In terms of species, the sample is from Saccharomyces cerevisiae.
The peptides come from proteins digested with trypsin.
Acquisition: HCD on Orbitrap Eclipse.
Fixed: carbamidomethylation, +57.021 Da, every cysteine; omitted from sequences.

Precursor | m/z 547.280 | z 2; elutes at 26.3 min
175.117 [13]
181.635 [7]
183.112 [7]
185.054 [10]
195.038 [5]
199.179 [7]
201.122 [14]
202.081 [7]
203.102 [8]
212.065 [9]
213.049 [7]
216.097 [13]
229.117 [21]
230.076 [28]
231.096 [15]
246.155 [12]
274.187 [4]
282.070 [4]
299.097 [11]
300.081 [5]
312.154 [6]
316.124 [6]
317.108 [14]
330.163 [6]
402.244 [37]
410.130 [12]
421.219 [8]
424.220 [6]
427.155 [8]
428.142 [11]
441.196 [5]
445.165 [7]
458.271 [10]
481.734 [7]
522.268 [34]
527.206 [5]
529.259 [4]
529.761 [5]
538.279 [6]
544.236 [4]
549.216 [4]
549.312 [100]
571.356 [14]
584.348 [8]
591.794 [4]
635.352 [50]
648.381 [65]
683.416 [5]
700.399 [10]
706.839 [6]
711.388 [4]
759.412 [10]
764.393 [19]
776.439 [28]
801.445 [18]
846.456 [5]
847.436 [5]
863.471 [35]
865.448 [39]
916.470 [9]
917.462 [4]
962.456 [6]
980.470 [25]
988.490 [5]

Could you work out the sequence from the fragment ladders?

The precursor has m/z 547.280 and charge 2+, which gives a neutral mass of 1092.545 Da.

y ions in order from the C-terminus, measured from water plus a proton (19.018):
y1 175.117: +156.099 = R
y2 274.187: +99.070 = V
y3 421.219: +147.032 = M(+15.99)
y4 522.268: +101.049 = T
y5 635.352: +113.084 = L/I
y6 764.393: +129.041 = E
y7 865.448: +101.055 = T
y8 980.470: +115.022 = D
The gap from the last y ion to the whole peptide (MH+) is 113.08, which corresponds to L/I

b ladder from the N-terminus, baseline proton = 1.007:
b2 229.117: +228.110 = a gap, perhaps D + L/I, or E + V, or M + P
b3 330.163: +101.046 = T

With a calculated mass of 1092.549 Da, LDTELTM[+15.9949]VR is the matched peptide. Note that the steps do not separate L from I.

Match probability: 99%
Fragment assignments: 175.12: y1, 201.12: a2, 229.12: b2, 274.19: y2, 312.15: b3-18, 330.16: b3, 421.22: y3, 424.22: y7-18(2+), 441.20: b4-18, 458.27: y4-64, 481.73: y8-18(2+), 522.27: y4, 538.28: prec-18(2+), 571.36: y5-64, 635.35: y5, 700.40: y6-64, 764.39: y6, 801.45: y7-64, 847.44: y7-18, 865.45: y7, 916.47: y8-64, 962.46: y8-18, 980.47: y8